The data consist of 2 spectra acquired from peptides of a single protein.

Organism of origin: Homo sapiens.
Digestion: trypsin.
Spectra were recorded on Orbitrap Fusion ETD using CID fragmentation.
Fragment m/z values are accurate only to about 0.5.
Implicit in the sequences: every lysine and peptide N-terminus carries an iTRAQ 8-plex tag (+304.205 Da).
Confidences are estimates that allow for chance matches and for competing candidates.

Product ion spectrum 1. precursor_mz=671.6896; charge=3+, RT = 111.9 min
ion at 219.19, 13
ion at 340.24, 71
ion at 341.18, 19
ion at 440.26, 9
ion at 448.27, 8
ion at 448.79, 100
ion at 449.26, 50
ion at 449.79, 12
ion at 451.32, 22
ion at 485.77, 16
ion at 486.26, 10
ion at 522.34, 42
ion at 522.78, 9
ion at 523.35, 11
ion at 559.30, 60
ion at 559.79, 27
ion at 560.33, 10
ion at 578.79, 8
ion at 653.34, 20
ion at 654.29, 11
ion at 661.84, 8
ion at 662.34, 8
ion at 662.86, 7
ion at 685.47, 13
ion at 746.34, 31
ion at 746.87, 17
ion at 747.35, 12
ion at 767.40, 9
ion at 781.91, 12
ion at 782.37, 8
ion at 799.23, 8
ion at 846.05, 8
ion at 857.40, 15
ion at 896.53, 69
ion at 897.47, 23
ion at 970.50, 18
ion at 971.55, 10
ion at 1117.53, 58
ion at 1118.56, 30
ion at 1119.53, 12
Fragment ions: y1 (451.32); y2 (522.34); y3 (685.47); y5 (896.53); y5++ (448.79); y6++ (522.78); y7++ (578.79); b4 (857.40); b5 (970.50); b5++ (485.77); b6 (1117.53); b6++ (559.30); b9++ (746.34); y5 iso1 (897.47); b5 iso1 (971.55); b6 iso1 (1118.56)
Candidates, best first: {"EFFEIM[Oxidation]PNYAK": "99%"}

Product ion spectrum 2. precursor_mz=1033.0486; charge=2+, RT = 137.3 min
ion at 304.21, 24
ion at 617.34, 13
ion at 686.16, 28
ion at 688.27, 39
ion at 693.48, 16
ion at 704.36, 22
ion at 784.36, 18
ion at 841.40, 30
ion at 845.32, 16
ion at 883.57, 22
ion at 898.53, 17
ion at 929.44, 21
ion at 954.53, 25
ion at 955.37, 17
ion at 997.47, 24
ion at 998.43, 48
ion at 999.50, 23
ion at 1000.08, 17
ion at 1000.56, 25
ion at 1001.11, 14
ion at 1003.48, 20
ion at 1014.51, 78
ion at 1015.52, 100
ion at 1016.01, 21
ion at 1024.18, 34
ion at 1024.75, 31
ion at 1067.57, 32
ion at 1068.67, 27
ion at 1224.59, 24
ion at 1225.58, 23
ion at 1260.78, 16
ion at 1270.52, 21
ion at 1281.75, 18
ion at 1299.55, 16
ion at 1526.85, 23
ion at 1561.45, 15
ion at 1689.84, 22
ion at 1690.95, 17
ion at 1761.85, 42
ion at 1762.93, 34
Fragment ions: y2 (304.21); y5 (617.34); y6 (704.36); y7 (841.40); y8 (954.53); y9 (1067.57); y11 (1281.75); y13 (1526.85); y14 (1689.84); y14++ (845.32); b4 (784.36); b5 (883.57); b6 (998.43); b8 (1224.59); b13 (1761.85); precursor-H2O++ (1024.18); y8 iso1 (955.37); b6 iso1 (999.50); y9 iso1 (1068.67); b8 iso1 (1225.58); y14 iso1 (1690.95); b13 iso1 (1762.93)
Candidates, best first: {"AYNMVDIIHSVVDER": "90%"}

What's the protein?
Propionyl-CoA carboxylase beta chain, mitochondrial (PCCB, P05166).

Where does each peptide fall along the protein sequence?
AYNMVDIIHSVVDER (313-327), EFFEIMPNYAK (328-338).

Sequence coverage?
They cover 26 of 539 residues (5%).